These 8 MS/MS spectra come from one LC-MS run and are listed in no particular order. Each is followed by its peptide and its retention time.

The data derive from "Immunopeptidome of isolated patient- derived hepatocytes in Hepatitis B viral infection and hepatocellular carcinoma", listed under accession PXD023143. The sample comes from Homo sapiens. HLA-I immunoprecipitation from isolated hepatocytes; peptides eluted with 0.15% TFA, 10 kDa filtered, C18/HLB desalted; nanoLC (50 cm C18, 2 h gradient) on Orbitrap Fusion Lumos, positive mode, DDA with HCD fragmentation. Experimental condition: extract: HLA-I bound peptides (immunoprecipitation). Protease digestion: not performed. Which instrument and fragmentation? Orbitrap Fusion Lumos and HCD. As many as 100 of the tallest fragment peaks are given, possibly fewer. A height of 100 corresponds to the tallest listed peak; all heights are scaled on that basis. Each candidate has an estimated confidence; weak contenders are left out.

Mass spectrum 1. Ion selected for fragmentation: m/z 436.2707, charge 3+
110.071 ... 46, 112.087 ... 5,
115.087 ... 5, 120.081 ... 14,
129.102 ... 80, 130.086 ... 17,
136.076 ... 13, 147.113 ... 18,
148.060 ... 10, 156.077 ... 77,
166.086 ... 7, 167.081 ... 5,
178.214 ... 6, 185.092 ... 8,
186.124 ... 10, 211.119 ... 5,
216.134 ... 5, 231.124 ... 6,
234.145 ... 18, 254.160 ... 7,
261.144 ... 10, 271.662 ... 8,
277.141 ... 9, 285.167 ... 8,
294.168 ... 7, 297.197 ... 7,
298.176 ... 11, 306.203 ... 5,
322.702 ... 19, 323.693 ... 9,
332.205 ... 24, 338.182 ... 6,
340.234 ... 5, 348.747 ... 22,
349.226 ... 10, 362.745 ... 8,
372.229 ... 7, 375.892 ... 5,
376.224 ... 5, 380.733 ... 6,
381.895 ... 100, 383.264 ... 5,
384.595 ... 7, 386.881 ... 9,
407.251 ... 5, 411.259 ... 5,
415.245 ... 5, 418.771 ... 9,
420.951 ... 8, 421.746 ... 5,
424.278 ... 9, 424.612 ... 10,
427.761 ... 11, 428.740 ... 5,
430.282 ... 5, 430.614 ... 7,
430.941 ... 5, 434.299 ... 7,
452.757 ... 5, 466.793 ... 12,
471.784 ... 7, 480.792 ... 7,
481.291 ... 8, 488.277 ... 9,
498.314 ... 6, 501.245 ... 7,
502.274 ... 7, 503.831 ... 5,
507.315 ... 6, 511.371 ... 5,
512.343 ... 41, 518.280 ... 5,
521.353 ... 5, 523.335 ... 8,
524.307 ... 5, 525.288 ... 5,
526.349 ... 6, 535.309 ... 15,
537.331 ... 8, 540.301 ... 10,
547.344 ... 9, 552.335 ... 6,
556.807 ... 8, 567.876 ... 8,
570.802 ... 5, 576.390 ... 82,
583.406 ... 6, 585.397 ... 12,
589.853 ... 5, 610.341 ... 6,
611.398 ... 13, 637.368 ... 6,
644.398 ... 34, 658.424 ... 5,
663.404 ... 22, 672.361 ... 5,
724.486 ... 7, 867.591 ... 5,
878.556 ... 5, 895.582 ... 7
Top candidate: HRLQKPSLLSK
Estimated probability: 0.99
Peak assignments:
m/z 129.102: y1-H2O
m/z 110.071: H immonium
m/z 644.398: y6
m/z 332.205: b5^2
m/z 663.404: b5
m/z 322.702: y6^2
m/z 234.145: y2
m/z 147.113: y1
m/z 130.086: y1-NH3
m/z 535.309: b4
m/z 298.176: internal PSL
m/z 323.693: b5-NH3^2
m/z 277.141: b2-NH3
m/z 547.344: y5
m/z 537.331: b9^2
m/z 294.168: b2
m/z 471.784: b8-H2O^2
m/z 480.792: b8^2
m/z 380.733: b6^2
m/z 526.349: internal RLQK
m/z 498.314: y9-H2O^2
m/z 507.315: a4
m/z 216.134: y2-H2O
m/z 407.251: b3
m/z 518.280: b4-NH3
m/z 112.087: R-NH3 immonium
m/z 411.259: internal PSLL
m/z 415.245: b7-H2O^2
Recorded at 31.3 min

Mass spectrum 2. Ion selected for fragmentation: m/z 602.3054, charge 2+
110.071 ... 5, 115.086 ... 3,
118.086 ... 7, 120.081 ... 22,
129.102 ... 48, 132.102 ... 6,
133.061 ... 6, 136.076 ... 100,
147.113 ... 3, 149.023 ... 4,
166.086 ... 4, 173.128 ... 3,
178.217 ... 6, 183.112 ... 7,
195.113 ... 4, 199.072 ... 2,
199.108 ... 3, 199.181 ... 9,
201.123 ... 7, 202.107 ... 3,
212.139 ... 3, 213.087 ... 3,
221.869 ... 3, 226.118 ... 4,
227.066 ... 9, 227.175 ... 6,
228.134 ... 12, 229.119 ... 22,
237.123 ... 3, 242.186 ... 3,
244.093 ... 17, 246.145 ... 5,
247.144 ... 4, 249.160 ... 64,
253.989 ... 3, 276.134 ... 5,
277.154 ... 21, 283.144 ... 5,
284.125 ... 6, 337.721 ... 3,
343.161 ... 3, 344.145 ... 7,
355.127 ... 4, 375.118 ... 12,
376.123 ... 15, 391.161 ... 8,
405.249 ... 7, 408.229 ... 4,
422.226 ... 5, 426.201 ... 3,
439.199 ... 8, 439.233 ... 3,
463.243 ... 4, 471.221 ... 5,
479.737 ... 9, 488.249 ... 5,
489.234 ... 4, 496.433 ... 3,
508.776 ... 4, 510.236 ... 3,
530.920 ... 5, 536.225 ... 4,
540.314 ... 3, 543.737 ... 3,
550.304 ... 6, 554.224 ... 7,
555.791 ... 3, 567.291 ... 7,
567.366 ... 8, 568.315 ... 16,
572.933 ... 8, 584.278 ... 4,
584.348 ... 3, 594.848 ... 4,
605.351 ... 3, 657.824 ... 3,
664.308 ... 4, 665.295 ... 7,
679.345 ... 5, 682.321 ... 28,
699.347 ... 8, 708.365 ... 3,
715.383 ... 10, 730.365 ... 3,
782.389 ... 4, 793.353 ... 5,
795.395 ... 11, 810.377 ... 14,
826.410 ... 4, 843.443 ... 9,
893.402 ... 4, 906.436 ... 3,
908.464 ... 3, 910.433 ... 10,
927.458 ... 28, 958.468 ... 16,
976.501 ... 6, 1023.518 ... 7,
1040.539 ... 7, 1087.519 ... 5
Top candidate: YLKYFQDQV
Estimated probability: 0.99
Peak assignments:
m/z 136.076: Y immonium
m/z 249.160: a2
m/z 927.458: y7
m/z 229.119: y2-NH3
m/z 120.081: F immonium
m/z 277.154: b2
m/z 244.093: internal QD
m/z 568.315: b4
m/z 958.468: b7
m/z 228.134: y2-H2O
m/z 910.433: y7-NH3
m/z 715.383: b5
m/z 843.443: b6
m/z 479.737: b7^2
m/z 439.199: internal YFQ
m/z 391.161: internal FQD
m/z 118.086: y1
m/z 1023.518: y8-NH3
m/z 405.249: b3
m/z 554.224: internal YFQD
m/z 567.291: internal KYFQ
m/z 1040.539: y8
m/z 344.145: y3-NH3
m/z 550.304: b4-H2O
m/z 276.134: internal FQ
m/z 422.226: b6^2
m/z 471.221: y4-H2O
m/z 246.145: y2
m/z 489.234: y4
m/z 826.410: b6-NH3
m/z 343.161: y3-H2O
m/z 242.186: internal LK
m/z 439.233: internal KYF
Recorded at 60.1 min

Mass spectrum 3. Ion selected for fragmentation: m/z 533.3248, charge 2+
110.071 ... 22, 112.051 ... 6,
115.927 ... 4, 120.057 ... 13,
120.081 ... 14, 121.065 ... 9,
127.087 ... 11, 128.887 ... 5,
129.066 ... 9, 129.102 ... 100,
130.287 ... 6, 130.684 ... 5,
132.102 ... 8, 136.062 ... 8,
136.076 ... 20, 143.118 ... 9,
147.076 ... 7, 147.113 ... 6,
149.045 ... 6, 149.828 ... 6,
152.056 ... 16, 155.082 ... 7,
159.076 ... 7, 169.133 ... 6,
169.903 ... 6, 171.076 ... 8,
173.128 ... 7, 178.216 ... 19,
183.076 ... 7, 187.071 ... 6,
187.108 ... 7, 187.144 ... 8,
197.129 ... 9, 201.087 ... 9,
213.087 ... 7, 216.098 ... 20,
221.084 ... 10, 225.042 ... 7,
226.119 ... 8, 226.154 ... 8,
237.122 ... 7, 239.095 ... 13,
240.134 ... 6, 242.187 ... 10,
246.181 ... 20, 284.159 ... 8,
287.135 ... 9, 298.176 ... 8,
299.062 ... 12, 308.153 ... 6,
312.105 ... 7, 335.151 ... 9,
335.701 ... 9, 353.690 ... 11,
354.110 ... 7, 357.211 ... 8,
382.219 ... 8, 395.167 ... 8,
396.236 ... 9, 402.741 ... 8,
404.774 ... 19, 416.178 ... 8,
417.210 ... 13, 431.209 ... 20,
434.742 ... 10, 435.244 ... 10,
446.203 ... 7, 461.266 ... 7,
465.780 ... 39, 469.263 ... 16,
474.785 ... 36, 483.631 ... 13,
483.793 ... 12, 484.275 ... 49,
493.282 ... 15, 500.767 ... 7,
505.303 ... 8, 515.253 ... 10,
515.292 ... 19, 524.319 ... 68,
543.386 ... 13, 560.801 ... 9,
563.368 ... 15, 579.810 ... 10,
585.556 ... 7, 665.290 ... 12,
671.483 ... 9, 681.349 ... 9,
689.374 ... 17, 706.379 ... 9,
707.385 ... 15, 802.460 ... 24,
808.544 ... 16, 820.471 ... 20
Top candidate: EQHKALLKV
Estimated probability: 0.99
Peak assignments:
m/z 524.319: prec-H2O^2
m/z 465.780: b8-H2O^2
m/z 474.785: b8^2
m/z 802.460: b7-H2O
m/z 110.071: H immonium
m/z 820.471: b7
m/z 246.181: y2
m/z 404.774: y7^2
m/z 689.374: b6-H2O
m/z 808.544: y7
m/z 707.385: b6
m/z 543.386: y5
m/z 671.483: y6
m/z 395.167: b3
Recorded at 32.6 min

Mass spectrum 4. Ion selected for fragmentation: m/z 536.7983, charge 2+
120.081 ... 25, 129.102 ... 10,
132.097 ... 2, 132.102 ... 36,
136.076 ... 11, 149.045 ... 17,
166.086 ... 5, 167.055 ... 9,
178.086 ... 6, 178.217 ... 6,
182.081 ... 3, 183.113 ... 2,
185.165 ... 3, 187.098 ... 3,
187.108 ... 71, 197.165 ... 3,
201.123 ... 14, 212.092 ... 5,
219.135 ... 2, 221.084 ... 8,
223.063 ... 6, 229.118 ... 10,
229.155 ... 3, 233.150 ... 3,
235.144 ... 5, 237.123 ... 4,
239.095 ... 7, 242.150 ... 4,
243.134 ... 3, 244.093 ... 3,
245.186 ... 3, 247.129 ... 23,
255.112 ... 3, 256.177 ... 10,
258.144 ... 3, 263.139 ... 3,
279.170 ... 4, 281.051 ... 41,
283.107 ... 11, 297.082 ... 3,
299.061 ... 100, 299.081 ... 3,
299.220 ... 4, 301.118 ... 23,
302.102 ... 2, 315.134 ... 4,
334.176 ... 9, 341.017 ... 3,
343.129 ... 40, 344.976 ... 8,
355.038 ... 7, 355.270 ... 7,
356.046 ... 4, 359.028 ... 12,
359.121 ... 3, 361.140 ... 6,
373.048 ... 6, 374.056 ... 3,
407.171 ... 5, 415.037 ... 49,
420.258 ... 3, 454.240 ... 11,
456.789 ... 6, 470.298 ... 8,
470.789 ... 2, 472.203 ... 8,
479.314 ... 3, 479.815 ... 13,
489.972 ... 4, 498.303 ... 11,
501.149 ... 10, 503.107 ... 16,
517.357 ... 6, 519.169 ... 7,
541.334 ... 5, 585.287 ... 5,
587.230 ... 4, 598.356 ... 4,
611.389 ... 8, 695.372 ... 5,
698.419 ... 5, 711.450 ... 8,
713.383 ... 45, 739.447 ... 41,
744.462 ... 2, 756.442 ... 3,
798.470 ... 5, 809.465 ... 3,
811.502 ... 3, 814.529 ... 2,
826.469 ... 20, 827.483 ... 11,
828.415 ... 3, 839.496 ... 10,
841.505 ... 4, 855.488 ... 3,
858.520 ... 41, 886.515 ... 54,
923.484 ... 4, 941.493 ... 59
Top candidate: KLLDAGDLDI
Estimated probability: 0.99
Peak assignments:
m/z 941.493: b9
m/z 713.383: b7
m/z 132.102: y1
m/z 247.129: y2
m/z 826.469: b8
m/z 229.118: y2-H2O
m/z 470.298: b4
m/z 355.270: b3
m/z 798.470: a8
m/z 695.372: b7-H2O
m/z 585.287: y6-H2O
m/z 541.334: b5
m/z 923.484: b9-H2O
m/z 598.356: b6
Recorded at 70.3 min

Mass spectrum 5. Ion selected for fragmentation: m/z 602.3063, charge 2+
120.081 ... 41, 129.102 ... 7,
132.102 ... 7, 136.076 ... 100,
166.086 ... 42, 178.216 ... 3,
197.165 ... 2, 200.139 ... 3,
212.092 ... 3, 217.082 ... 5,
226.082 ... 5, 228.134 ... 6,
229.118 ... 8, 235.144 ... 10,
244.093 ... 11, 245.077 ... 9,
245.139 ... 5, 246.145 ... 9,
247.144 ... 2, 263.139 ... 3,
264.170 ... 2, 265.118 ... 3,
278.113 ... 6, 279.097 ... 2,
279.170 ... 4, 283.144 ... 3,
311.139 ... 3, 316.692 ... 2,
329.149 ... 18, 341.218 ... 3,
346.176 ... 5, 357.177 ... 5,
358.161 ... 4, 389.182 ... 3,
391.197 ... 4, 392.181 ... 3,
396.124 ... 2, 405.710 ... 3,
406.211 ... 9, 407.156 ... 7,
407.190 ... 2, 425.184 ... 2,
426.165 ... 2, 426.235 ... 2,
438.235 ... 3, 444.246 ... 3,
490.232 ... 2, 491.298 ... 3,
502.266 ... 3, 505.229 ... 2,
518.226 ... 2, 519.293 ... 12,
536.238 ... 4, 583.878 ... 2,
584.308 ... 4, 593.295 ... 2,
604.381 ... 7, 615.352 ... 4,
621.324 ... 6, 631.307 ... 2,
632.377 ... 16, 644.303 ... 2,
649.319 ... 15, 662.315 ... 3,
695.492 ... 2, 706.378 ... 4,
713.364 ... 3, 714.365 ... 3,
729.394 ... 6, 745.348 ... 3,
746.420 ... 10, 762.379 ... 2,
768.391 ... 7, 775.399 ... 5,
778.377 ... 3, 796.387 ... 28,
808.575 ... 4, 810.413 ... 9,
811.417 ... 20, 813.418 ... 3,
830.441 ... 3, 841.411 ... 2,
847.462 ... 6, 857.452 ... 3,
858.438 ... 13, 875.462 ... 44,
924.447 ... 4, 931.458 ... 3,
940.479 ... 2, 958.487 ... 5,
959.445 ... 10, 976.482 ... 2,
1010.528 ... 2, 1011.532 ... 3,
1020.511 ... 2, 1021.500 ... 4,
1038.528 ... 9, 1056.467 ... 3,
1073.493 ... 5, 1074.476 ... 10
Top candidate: KYNLINEYF
Estimated probability: 0.99
Peak assignments:
m/z 136.076: Y immonium
m/z 875.462: b7
m/z 166.086: y1
m/z 120.081: F immonium
m/z 329.149: y2
m/z 632.377: b5
m/z 858.438: b7-NH3
m/z 519.293: b4
m/z 244.093: internal NE
m/z 746.420: b6
m/z 1038.528: b8
m/z 406.211: b3
m/z 407.156: internal NEY
m/z 604.381: a5
m/z 278.113: internal YN
m/z 729.394: b6-NH3
m/z 847.462: a7
m/z 228.134: internal NL
m/z 357.177: internal INE
m/z 226.082: internal NE-H2O
m/z 615.352: b5-NH3
m/z 1021.500: b8-NH3
m/z 391.197: internal YNL
m/z 341.218: internal NLI
m/z 502.266: b4-NH3
m/z 389.182: b3-NH3
m/z 857.452: b7-H2O
m/z 200.139: internal NL-CO
m/z 1011.532: a8 isotope
m/z 491.298: a4
m/z 438.235: b7^2
m/z 311.139: y2-H2O
m/z 1010.528: a8
m/z 316.692: b5^2
m/z 264.170: a2
m/z 1020.511: b8-H2O
Recorded at 75.1 min

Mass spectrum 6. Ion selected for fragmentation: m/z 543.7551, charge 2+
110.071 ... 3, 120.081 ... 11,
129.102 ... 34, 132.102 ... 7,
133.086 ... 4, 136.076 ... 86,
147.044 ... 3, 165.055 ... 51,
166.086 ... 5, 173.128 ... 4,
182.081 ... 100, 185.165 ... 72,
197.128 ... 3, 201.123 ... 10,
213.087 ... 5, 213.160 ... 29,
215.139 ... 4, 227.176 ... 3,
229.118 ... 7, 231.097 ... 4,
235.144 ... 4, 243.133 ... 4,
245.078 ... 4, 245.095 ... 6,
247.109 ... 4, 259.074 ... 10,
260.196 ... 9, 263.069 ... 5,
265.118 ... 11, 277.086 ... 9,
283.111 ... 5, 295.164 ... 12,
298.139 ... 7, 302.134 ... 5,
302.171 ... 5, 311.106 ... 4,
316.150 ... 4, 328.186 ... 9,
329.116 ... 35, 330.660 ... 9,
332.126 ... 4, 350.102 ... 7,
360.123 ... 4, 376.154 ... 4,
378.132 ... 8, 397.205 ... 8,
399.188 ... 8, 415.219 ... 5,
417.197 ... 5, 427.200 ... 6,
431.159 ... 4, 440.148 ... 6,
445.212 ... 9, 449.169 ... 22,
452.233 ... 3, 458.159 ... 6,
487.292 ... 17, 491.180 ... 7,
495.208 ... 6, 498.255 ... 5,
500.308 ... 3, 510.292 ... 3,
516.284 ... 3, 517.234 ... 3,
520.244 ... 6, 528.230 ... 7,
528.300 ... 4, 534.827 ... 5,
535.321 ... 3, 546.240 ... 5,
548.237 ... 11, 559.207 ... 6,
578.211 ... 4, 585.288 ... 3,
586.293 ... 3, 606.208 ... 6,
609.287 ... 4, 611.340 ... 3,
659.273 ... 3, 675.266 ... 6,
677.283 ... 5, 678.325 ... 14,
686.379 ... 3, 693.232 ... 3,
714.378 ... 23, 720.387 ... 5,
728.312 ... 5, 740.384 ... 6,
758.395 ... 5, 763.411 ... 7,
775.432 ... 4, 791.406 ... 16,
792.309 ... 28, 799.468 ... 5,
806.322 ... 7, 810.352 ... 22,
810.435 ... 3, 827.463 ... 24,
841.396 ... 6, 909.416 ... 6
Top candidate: IVDSLTEM(+15.99)Y
Estimated probability: 0.99
Peak assignments:
m/z 182.081: y1
m/z 136.076: Y immonium
m/z 185.165: a2
m/z 329.116: y2
m/z 213.160: b2
m/z 810.352: y7-CH4SO
m/z 265.118: y2-CH4SO
m/z 328.186: b3
m/z 378.132: internal TEM(+15.99)
m/z 397.205: b4-H2O
m/z 298.139: internal DSL-H2O
m/z 495.208: y4-CH4SO
m/z 440.148: y3-H2O
m/z 458.159: y3
m/z 909.416: y8-CH4SO
m/z 740.384: b7-H2O
m/z 559.207: y4
m/z 415.219: b4
m/z 758.395: b7
m/z 417.197: internal DSLT
m/z 302.171: internal SLT
m/z 528.300: b5
m/z 316.150: internal DSL
m/z 360.123: internal TEM(+15.99)-H2O
m/z 311.106: y2-H2O
m/z 611.340: b6-H2O
m/z 500.308: a5
m/z 510.292: b5-H2O
Likely co-fragmented peptide: VSDM(+15.99)VEDLY [z=2] - y2 295.164, b3 302.134, b4 449.169, b5 548.237, b6 677.283, b7 792.309
Recorded at 59.1 min

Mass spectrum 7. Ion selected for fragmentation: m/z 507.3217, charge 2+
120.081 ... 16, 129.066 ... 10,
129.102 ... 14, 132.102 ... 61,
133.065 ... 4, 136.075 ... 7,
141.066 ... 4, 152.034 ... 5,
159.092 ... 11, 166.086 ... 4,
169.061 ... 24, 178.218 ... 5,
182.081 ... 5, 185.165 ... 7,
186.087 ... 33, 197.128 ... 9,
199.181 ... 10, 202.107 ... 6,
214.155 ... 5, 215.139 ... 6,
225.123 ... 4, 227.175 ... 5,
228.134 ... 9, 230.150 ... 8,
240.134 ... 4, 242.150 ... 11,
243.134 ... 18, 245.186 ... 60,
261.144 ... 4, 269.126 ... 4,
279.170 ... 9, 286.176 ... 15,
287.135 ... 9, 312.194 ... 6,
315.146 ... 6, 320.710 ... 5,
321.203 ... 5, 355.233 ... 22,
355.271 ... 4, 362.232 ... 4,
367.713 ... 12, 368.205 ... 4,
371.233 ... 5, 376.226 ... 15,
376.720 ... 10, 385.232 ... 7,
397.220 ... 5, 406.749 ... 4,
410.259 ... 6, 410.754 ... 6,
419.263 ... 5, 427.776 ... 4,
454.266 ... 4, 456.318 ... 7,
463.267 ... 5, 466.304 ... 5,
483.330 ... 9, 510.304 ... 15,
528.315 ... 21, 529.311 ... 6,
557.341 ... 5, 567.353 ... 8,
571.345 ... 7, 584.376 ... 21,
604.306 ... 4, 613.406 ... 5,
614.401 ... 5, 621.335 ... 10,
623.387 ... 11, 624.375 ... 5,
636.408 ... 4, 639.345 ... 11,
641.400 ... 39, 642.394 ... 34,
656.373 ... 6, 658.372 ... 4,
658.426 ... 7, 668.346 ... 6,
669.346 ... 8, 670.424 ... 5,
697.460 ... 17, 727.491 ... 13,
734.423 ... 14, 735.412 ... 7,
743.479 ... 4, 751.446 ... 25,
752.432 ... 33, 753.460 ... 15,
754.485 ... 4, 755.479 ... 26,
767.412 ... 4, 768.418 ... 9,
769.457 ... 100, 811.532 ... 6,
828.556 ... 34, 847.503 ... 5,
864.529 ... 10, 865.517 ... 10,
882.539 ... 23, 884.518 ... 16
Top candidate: GQTKLLQLL
Estimated probability: 0.99
Peak assignments:
m/z 769.457: b7
m/z 132.102: y1
m/z 245.186: y2
m/z 641.400: b6
m/z 828.556: y7
m/z 752.432: b7-NH3
m/z 186.087: b2
m/z 751.446: b7-H2O
m/z 169.061: b2-NH3
m/z 882.539: b8
m/z 355.233: y3-H2O
m/z 528.315: b5
m/z 376.226: b7-H2O^2
m/z 510.304: b5-H2O
m/z 242.150: internal LQ
m/z 623.387: b6-H2O
m/z 865.517: b8-NH3
m/z 376.720: b7-NH3^2
m/z 864.529: b8-H2O
m/z 287.135: b3
m/z 483.330: internal KLLQ
m/z 230.150: internal TK
m/z 385.232: b7^2
m/z 456.318: internal TKLL
m/z 312.194: b6-H2O^2
m/z 811.532: y7-NH3
m/z 397.220: b4-H2O
m/z 227.175: y2-H2O
m/z 214.155: internal LQ-CO
m/z 624.375: b6-NH3
m/z 321.203: b6^2
m/z 613.406: a6
m/z 355.271: internal KLL
m/z 269.126: b3-H2O
Recorded at 75.1 min

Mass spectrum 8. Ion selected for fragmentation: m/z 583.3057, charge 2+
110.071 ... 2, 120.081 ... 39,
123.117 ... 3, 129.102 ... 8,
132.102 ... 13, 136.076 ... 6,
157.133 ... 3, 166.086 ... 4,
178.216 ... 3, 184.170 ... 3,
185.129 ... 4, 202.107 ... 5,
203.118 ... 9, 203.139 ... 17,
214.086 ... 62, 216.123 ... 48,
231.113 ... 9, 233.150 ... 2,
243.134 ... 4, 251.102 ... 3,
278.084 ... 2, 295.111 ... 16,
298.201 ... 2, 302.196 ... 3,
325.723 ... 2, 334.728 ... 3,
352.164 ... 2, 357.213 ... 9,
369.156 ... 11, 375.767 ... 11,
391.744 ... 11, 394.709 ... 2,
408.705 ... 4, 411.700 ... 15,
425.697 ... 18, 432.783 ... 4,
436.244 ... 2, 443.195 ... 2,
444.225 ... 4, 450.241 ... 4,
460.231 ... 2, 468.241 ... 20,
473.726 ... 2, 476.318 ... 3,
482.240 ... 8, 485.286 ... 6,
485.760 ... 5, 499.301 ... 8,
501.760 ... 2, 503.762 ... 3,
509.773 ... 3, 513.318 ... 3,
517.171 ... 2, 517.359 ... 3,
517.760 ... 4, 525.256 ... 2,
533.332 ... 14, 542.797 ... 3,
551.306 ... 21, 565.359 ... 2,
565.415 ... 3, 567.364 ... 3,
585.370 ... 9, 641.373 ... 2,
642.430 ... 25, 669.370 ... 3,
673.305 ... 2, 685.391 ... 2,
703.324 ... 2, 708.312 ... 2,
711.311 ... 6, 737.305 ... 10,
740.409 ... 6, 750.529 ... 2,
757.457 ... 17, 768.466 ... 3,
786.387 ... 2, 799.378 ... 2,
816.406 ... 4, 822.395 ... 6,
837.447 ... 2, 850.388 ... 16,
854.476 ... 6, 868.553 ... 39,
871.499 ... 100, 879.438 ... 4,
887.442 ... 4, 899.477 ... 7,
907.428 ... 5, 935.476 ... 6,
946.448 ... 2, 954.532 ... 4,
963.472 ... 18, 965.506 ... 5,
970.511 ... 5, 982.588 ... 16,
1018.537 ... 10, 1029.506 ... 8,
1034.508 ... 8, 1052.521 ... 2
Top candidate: FM(+15.99)NDGRILAL
Estimated probability: 0.99
Peak assignments:
m/z 871.499: y8
m/z 120.081: F immonium
m/z 642.430: y6
m/z 551.306: prec-CH4SO^2
m/z 963.472: b8
m/z 425.697: b7^2
m/z 757.457: y7
m/z 203.139: y2
m/z 295.111: b2
m/z 850.388: b7
m/z 132.102: y1
m/z 369.156: b6^2
m/z 737.305: b6
m/z 1018.537: y9
m/z 231.113: b2-CH4SO
m/z 1034.508: b9
m/z 482.240: b8^2
m/z 899.477: b8-CH4SO
m/z 935.476: a8
m/z 822.395: a7
m/z 854.476: y8-NH3
m/z 970.511: b9-CH4SO
m/z 185.129: y2-H2O
m/z 954.532: y9-CH4SO
m/z 517.760: b9^2
m/z 509.773: y9^2
m/z 473.726: b8-NH3^2
m/z 946.448: b8-NH3
m/z 673.305: b6-CH4SO
m/z 786.387: b7-CH4SO
Recorded at 67.4 min